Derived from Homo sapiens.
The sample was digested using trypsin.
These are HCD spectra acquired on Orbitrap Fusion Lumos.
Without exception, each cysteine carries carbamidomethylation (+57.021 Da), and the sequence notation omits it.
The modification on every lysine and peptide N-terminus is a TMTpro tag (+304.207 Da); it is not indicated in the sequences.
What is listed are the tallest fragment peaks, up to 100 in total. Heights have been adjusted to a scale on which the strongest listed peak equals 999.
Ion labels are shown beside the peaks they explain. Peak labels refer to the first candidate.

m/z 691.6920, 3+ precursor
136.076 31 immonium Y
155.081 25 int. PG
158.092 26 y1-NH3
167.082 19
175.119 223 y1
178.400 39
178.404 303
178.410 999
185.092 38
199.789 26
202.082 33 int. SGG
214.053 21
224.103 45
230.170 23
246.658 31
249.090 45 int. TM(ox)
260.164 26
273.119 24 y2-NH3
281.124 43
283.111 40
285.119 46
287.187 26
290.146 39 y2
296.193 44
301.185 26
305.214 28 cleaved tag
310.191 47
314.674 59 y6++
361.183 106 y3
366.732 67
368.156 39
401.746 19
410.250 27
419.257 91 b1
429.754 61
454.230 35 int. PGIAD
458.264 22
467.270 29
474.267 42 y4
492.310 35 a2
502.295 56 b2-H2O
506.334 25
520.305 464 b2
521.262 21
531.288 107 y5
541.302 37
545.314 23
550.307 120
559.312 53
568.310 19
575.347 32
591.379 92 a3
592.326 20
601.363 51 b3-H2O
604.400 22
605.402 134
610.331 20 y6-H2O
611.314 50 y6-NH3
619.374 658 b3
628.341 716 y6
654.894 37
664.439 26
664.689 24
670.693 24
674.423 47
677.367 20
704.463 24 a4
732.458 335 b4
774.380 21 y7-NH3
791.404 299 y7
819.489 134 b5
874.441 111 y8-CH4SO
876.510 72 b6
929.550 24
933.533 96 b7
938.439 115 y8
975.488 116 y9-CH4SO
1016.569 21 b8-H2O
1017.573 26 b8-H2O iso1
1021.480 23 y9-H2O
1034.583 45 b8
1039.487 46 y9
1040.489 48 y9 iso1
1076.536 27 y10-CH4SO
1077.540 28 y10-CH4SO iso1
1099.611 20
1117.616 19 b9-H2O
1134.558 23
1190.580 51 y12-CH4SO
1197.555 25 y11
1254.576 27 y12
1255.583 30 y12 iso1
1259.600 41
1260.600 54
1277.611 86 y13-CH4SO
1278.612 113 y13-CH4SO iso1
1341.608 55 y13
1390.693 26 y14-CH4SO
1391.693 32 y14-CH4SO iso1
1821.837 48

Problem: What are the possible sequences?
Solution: NTVLSGGTTM(ox)YPGIADR
Probability: 99%
Lower-ranked matches: nothing close